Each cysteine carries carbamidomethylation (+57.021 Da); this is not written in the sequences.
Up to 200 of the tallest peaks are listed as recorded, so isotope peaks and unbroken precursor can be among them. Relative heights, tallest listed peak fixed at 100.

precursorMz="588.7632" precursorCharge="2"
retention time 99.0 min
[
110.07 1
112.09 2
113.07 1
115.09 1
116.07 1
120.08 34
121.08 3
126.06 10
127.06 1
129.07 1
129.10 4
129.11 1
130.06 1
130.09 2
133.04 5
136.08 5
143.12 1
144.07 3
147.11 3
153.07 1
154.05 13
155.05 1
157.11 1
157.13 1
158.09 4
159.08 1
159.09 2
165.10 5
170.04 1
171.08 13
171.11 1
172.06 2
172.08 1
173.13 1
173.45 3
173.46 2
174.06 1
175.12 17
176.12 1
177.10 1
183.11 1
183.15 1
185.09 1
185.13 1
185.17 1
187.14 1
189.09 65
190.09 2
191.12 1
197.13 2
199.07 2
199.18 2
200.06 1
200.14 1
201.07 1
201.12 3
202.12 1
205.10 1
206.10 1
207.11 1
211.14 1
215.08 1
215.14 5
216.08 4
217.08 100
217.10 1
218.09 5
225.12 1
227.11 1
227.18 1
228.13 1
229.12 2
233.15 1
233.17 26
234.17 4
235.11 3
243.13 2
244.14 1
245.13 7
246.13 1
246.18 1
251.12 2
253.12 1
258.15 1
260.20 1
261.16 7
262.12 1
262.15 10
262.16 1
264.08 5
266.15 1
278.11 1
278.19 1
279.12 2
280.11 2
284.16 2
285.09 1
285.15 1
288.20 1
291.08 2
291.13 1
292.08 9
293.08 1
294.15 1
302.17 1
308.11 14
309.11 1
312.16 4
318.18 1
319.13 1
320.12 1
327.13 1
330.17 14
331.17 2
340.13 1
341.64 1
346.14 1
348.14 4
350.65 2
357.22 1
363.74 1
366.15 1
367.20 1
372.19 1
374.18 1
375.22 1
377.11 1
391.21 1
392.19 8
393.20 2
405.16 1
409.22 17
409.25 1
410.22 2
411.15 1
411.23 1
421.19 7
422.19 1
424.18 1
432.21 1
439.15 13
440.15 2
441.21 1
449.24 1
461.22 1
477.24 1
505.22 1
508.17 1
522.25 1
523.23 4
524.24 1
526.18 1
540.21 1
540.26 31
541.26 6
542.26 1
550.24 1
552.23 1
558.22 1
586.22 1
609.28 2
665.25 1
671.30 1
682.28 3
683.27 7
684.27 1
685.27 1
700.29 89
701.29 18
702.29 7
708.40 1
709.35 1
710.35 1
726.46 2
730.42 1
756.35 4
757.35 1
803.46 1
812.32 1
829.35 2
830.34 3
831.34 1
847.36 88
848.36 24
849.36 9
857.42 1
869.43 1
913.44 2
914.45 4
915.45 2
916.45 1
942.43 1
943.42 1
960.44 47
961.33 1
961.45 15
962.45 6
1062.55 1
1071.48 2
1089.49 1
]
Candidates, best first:
* SELFCMFSR 99%
Modifications: only the fixed ones
Explained intensity: 83%
Bond coverage: 8 of 8
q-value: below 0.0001
Protein: Heptosyltransferase (HMPREF0397_0069, D5RA34)
Position in protein: 99-107
Protein's organism: Fusobacterium nucleatum
Order not shown by the fragments: none
Fragment ions:
m/z 112.09: immonium R-NH3
m/z 120.08: immonium F
m/z 121.08: immonium F M+1
m/z 129.11: immonium R
m/z 133.04: immonium C(cam)
m/z 157.11: y1-H2O
m/z 158.09: y1-NH3
m/z 175.12: y1
m/z 176.12: y1 M+1
m/z 189.09: a2
m/z 190.09: a2 M+1
m/z 199.07: b2-H2O
m/z 207.11: internal-FS-CO
m/z 215.14: internal-EL-CO
m/z 217.08: b2
m/z 217.10: internal-FS-H2O
m/z 218.09: b2 M+1
m/z 225.12: internal-EL-H2O
m/z 233.17: internal-LF-CO
m/z 234.17: internal-LF-CO M+1
m/z 235.11: internal-FS
m/z 243.13: internal-EL
m/z 244.14: y2-H2O
m/z 245.13: y2-NH3
m/z 246.13: y2-NH3 M+1
m/z 251.12: internal-MF-CO
m/z 261.16: internal-LF
m/z 262.12: y4-NH3(2+)
m/z 262.15: y2
m/z 262.16: internal-LF M+1
m/z 264.08: internal-CM-CO
m/z 279.12: internal-MF
m/z 280.11: internal-FC-CO
m/z 292.08: internal-CM
m/z 293.08: internal-CM M+1
m/z 302.17: a3
m/z 308.11: internal-FC
m/z 309.11: internal-FC M+1
m/z 312.16: b3-H2O
m/z 330.17: b3
m/z 331.17: b3 M+1
m/z 341.64: y5-H2O(2+)
m/z 348.14: internal-MFS-H2O
m/z 350.65: y5(2+)
m/z 366.15: internal-MFS
m/z 391.21: y3-H2O
m/z 392.19: y3-NH3
m/z 393.20: y3-NH3 M+1
m/z 409.22: y3
m/z 410.22: y3 M+1
m/z 411.23: y3 M+2
m/z 421.19: internal-LFC
m/z 422.19: internal-LFC M+1
m/z 424.18: y6(2+)
m/z 439.15: internal-FCM
m/z 440.15: internal-FCM M+1
m/z 449.24: a4
m/z 477.24: b4
m/z 522.25: y4-H2O
m/z 523.23: y4-NH3
m/z 524.24: y4-NH3 M+1
m/z 526.18: internal-CMFS
m/z 540.26: y4
m/z 541.26: y4 M+1
m/z 552.23: internal-LFCM
m/z 586.22: internal-FCMF
m/z 682.28: y5-H2O
m/z 683.27: y5-NH3
m/z 684.27: y5-NH3 M+1
m/z 685.27: y5-NH3 M+2
m/z 700.29: y5
m/z 701.29: y5 M+1
m/z 702.29: y5 M+2
m/z 829.35: y6-H2O
m/z 830.34: y6-NH3
m/z 831.34: y6-NH3 M+1
m/z 847.36: y6
m/z 848.36: y6 M+1
m/z 849.36: y6 M+2
m/z 942.43: y7-H2O
m/z 943.42: y7-NH3
m/z 960.44: y7
m/z 961.45: y7 M+1
m/z 962.45: y7 M+2
m/z 1071.48: y8-H2O
m/z 1089.49: y8

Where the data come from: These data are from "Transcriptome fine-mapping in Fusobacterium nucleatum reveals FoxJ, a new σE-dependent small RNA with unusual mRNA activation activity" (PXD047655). Taxon: Fusobacterium nucleatum subsp. nucleatum ATCC 23726. Sample details: strain: ATCC 23726; material: cells; genome: NZ_CP028109.1. Proteolytic enzyme: trypsin. Setup: Orbitrap Fusion, HCD.